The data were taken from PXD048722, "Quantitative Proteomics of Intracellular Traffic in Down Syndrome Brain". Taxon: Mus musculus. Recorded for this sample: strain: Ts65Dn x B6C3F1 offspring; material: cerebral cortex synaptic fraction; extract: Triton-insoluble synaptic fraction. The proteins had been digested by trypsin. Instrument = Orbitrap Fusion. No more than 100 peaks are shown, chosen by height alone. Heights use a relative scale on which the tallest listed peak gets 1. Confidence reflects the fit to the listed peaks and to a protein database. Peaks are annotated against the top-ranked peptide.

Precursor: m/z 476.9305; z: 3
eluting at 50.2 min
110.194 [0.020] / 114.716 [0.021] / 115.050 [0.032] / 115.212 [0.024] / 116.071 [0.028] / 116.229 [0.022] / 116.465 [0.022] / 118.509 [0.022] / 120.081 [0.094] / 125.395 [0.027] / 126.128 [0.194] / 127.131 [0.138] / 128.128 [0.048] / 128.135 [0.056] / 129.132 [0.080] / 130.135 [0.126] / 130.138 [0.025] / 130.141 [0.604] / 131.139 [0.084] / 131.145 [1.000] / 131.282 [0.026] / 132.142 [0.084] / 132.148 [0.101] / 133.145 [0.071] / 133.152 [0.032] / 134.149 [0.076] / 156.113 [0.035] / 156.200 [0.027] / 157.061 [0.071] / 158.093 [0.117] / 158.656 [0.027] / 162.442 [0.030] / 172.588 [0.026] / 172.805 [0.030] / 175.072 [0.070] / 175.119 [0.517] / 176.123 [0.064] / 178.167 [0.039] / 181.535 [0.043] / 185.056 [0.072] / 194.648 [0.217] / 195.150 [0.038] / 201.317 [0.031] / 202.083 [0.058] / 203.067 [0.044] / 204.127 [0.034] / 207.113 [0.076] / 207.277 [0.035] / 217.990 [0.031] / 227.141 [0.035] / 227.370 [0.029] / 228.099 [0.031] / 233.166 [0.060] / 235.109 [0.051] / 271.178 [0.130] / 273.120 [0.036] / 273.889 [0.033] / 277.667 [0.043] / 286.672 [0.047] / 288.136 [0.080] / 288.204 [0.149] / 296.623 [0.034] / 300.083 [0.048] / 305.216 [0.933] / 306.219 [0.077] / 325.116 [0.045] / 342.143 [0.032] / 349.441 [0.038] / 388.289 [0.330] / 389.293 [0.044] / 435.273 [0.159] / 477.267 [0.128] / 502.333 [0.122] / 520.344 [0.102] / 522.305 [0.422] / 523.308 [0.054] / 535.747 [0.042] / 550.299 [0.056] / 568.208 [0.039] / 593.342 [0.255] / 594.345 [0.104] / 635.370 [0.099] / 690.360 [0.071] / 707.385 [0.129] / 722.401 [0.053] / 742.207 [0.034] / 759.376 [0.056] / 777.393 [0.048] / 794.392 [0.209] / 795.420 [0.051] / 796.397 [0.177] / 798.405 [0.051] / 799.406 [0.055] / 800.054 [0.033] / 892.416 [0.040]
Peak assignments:
| m/z | ion |
|---|---|
| 175.12 | y1 +R |
| 288.20 | y2 +L |
| 435.27 | y3 +F |
| 522.31 | y4 +S |
| 593.34 | y5 +A |
| 707.39 | y6 +N |
| 520.34 | b2 +[+304.2071]-KS |
| 635.37 | b3 +D |
| 722.40 | b4 +S |
| 158.09 | y1-17 |
| 271.18 | y2-17 |
| 690.36 | y6-17 |
| 777.39 | y7-17 |
| 892.42 | y8-17 |
| 502.33 | b2-18 |
| 273.12 | internal SNA |
| 120.08 | imm F |
| 305.22 | tag ion |
| 126.13 | tag reporter |
| 127.13 | tag reporter |
| 128.13 | tag reporter |
| 128.14 | tag reporter |
| 129.13 | tag reporter |
| 130.14 | tag reporter |
| 130.14 | tag reporter |
| 130.14 | tag reporter |
| 131.14 | tag reporter |
| 131.15 | tag reporter |
| 132.14 | tag reporter |
| 132.15 | tag reporter |
| 133.15 | tag reporter |
| 133.15 | tag reporter |
| 134.15 | tag reporter |
| 176.12 | y1 M+1 |
| 306.22 | tag ion M+1 |
| 523.31 | y4 M+1 |
| 594.35 | y5 M+1 |
Best hit: [+304.2071]-KSDSNASFLR
Estimated confidence: fair
Close rivals: K[+304.2071]SDSNASFLR - speculative
These differ only in where the modification sits.
Precursor neutral mass: 1427.770 Da